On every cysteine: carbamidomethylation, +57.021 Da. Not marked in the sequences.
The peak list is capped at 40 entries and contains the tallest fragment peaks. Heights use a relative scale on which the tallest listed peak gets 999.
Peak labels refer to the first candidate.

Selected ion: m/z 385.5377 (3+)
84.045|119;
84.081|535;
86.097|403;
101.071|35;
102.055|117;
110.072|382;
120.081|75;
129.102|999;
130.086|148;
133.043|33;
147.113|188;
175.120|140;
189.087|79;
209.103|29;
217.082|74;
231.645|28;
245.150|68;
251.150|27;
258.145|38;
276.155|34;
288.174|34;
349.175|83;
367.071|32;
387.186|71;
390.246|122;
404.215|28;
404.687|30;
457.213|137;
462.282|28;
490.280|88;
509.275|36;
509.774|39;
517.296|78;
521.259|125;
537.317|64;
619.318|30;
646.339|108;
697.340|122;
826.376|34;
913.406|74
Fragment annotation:
y1 175.12
y3 390.25
y4 537.32
y5 697.34
y5²⁺ 349.18
y6 826.38
y7 913.41
y7²⁺ 457.21
y8²⁺ 521.26
y6-H2O²⁺ 404.69
imm. E-H2O 84.05
imm. K-NH3 84.08
imm. L/I 86.10
imm. E 102.06
imm. F 120.08
imm. C(cam) 133.04
Best candidate: LKSECFSKR
Confidence: confident
Runners-up: none
Modified residues: only the fixed ones; Calculated monoisotopic mass: 1153.5914 Da; Bonds covered: 7 of 8; Protein match: Attractin (ATRN, O75882); Observed mass: 1153.591 Da; Residues the ladder does not order: S7-K8

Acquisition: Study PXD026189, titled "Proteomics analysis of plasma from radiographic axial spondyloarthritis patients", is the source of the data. Sampled organism(s): Homo sapiens. Sample details: material: depleted plasma; time: baseline; treatment: none (pre-treatment); clinical group: axial spondyloarthritis, non-responder. Protease: trypsin. The measurements were made on Q Exactive HF.